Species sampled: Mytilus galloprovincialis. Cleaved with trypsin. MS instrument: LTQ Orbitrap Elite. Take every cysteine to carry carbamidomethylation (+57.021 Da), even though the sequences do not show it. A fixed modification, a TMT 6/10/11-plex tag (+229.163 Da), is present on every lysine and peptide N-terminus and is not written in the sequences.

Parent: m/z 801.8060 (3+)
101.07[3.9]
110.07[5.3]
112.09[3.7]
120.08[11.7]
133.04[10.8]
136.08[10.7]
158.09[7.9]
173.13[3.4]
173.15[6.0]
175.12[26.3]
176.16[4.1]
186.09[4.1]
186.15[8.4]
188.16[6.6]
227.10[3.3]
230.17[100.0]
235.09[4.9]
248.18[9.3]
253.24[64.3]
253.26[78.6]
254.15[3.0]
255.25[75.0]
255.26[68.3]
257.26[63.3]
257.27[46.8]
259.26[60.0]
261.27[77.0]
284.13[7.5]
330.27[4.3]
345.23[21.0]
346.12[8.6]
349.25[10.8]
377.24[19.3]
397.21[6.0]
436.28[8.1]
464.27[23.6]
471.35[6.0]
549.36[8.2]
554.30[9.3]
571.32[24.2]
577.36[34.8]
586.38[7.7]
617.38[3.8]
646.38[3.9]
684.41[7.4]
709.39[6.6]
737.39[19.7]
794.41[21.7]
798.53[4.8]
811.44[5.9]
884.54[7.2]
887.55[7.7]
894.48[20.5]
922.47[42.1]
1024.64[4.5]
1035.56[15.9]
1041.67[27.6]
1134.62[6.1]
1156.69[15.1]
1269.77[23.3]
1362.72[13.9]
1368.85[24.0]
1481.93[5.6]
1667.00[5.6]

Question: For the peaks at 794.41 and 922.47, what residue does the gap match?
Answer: Gap of 128.06 observed, consistent with residue mass 128.06 for glutamine (Q).

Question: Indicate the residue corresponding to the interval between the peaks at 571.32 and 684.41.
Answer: Delta = 113.09; match: leucine or isoleucine (L/I) (residue mass 113.08).

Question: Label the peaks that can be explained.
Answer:
ion	m/z
y1	175.12
y3	345.23
y5	571.32
y6	684.41
y7	1041.67
y8	1156.69
y9	1269.77
y10	1368.85
y11	1481.93
y13	1667.00
b1	377.24
b2	464.27
b3	577.36
b4	737.39
b5	794.41
b6	922.47
b7	1035.56
b8	1134.62
b10	1362.72
y1-NH3	158.09
y5-NH3	554.30
y7-NH3	1024.64
a1	349.25
a2	436.28
a3	549.36
a4	709.39
a6	894.48
internal-PEG	284.13
internal-CGQ	346.12
internal-LPEG	397.21
internal-IDK	586.38
Q immonium	101.07
R-NH3 immonium	112.09
F immonium	120.08
C(cam) immonium	133.04
tag ion	230.17

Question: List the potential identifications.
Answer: FSLCGQIVIDKLPEGLR
Estimated probability: 99%

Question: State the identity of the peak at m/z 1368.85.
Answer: The peak at m/z 1368.85 belongs to y10, i.e. the last 10 residues (VIDKLPEGLR), charge 1+.